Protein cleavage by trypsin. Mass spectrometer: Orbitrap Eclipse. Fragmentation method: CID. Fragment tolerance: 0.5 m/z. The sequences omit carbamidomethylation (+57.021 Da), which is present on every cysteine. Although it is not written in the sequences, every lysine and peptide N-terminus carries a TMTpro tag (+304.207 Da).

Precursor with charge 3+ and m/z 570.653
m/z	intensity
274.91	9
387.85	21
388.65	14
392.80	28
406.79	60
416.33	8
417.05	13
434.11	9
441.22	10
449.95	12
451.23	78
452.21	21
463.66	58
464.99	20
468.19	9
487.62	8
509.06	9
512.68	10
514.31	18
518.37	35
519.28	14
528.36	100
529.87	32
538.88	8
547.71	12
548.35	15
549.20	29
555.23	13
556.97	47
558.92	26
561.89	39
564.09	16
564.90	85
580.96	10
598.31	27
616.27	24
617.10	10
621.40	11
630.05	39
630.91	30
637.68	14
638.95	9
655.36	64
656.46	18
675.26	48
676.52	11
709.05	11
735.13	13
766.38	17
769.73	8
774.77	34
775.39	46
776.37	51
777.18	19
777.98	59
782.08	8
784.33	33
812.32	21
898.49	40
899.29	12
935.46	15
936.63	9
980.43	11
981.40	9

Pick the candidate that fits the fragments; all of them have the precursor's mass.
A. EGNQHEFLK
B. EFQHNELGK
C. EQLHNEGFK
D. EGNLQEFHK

(C)

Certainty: very strong
What each peak is:
528.36 b(6)++
564.90 p-H2O+++
451.23 y(1)
655.36 y(3)
406.79 b(4)++
463.66 b(5)++
675.26 b(3)
556.97 b(7)++
898.49 y(5)
630.05 b(8)++ or y(8)-H2O++
518.37 y(6)++
784.33 y(4)
392.80 y(4)++
598.31 y(2)
812.32 b(4)
452.21 y(1) M+1
656.46 y(3) M+1
547.71 b(7)-H2O++
449.95 y(5)++
621.40 b(8)-H2O++
638.95 y(8)++
434.11 b(1)